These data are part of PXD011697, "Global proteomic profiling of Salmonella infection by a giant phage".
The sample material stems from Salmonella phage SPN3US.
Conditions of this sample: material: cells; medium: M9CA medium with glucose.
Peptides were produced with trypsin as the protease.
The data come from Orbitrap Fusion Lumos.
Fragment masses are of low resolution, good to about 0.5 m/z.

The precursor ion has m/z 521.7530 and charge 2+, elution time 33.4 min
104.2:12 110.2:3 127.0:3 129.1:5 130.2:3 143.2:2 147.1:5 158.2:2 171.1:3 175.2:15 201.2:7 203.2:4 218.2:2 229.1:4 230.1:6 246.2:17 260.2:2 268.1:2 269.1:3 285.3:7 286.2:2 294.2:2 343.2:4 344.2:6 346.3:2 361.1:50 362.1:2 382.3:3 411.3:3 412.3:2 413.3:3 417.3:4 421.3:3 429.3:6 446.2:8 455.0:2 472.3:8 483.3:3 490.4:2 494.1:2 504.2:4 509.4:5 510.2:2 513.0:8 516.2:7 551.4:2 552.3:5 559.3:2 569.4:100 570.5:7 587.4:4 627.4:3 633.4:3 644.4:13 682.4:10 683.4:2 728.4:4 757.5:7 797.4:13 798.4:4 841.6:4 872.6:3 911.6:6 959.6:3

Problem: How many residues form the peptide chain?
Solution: Peptide length = 9 residues.

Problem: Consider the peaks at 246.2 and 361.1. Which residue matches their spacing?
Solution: Gap: 114.9 | Match: aspartate (D) | Residue mass: 115.0

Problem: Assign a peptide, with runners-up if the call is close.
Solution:
1) MNDIPPAER | 99%

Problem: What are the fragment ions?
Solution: 175.2 -> y1 +R, 472.3 -> y4 +PAE, 569.4 -> y5 +P, 285.3 -> y5 2+, 682.4 -> y6 +I, 797.4 -> y7 +D, 911.6 -> y8 +N, 246.2 -> b2 +MN, 361.1 -> b3 +D, 158.2 -> y1-NH3, 551.4 -> y5-H2O, 552.3 -> y5-NH3, 229.1 -> b2-NH3, 343.2 -> b3-H2O, 344.2 -> b3-NH3, 218.2 -> a2, 446.2 -> a4, 513.0 -> parent-H2O 2+, 362.1 -> b3 isotope, 570.5 -> y5 isotope, 683.4 -> y6 isotope, 798.4 -> y7 isotope

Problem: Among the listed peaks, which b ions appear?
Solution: b2 and b3.

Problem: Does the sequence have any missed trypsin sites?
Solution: No.